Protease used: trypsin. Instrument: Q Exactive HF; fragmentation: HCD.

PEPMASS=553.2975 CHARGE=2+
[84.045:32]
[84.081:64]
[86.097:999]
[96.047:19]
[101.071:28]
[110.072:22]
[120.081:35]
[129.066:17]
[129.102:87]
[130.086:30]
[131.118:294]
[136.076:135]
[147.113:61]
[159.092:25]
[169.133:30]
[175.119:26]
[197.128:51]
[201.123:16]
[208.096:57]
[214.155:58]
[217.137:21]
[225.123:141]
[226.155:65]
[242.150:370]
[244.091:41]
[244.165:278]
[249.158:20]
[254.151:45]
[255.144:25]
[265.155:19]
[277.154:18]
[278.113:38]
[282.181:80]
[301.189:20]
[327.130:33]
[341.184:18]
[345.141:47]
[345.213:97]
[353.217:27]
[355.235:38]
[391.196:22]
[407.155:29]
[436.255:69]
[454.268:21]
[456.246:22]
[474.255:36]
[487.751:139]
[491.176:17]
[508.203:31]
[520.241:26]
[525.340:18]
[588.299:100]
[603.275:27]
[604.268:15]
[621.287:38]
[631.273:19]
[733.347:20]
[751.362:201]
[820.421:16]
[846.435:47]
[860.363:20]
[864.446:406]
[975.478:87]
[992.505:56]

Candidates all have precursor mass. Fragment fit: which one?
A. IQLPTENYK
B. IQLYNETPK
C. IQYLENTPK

Option B, IQLYNETPK. Number of matched b and y ions: 6 for A, 10 for B and 7 for C.

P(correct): 0.99
Ions assigned: immonium L/I 86.097; y7 864.446; b2 242.150; y2 244.165; y6 751.362; b2-NH3 225.123; y8-H2O 2+ 487.751; immonium Y 136.076; y5 588.299; y3 345.213; y1-H2O 129.102; y8-NH3 975.478; y2-H2O 226.155; immonium K-NH3 84.081; y1 147.113; a2 214.155; y8 992.505; int NET 345.141; y7-H2O 846.435; int NE 244.091; int YN 278.113; b3 355.235; y4 474.255; int NET-H2O 327.130; immonium E-H2O 84.045; int YNET 508.203; y1-NH3 130.086; int YNE 407.155; immonium Q 101.071; int LYNE 520.241; y4-H2O 456.246; int LYN 391.196; int LY-CO 249.158; y6-H2O 733.347; int LY 277.154